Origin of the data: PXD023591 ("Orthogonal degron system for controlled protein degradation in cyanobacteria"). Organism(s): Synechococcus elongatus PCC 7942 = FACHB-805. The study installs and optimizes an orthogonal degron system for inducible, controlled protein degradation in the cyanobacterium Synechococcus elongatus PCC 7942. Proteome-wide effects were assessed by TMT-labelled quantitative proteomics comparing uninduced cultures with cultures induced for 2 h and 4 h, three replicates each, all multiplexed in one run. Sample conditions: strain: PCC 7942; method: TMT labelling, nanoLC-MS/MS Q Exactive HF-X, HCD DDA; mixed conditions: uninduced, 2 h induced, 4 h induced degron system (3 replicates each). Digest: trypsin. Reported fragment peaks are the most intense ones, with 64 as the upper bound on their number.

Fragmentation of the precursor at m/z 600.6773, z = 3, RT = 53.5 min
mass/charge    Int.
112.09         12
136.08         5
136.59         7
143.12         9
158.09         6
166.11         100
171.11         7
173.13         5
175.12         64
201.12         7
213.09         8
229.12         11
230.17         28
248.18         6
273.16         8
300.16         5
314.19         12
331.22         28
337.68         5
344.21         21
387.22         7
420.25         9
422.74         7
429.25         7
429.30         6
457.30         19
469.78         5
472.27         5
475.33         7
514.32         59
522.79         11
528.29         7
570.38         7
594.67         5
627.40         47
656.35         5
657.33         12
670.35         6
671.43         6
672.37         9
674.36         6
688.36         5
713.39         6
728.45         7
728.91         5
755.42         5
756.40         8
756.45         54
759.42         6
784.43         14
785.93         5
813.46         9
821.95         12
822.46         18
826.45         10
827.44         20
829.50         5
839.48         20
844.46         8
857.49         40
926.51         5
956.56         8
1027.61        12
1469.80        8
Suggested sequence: (tmt)-NLGLETVAVEVDRR
Estimated probability: 0.99
Chemical formula: C74[13C]4H135N22[15N]O25 | Calculated mass: 1799.0104 Da | Bonds covered: 12 of 13 | Observed mass: 1799.010 Da | Order not shown by the fragments: V11-D12
Fragment annotation:
y1+ 175.12
y2+ 331.22
y2++ 166.11
y4++ 273.16
y5+ 674.36
y5++ 337.68
y6++ 387.22
y7+ 844.46
y7++ 422.74
y8++ 472.27
y9++ 522.79
y12++ 672.37
y13++ 728.91
b1+ 344.21
b2+ 457.30
b3+ 514.32
b4+ 627.40
b5+ 756.45
b6+ 857.49
b7+ 956.56
b8+ 1027.61
b12+ 1469.80
b13++ 813.46
y1-NH3+ 158.09
y2-NH3+ 314.19
y4-NH3+ 528.29
y5-H2O+ 656.35
y5-NH3+ 657.33
y6-H2O+ 755.42
y6-NH3+ 756.40
y7-H2O+ 826.45
y7-NH3+ 827.44
y8-NH3+ 926.51
b6-H2O+ 839.48
a2+ 429.30
a5+ 728.45
a6+ 829.50
precursor-H2O+++ 594.67
internal-LG-CO 143.12
internal-LG 171.11
internal-TV-CO 173.13
internal-TV 201.12
internal-VE 229.12
internal-GLE 300.16
R-NH3 immonium 112.09
whole tag 230.17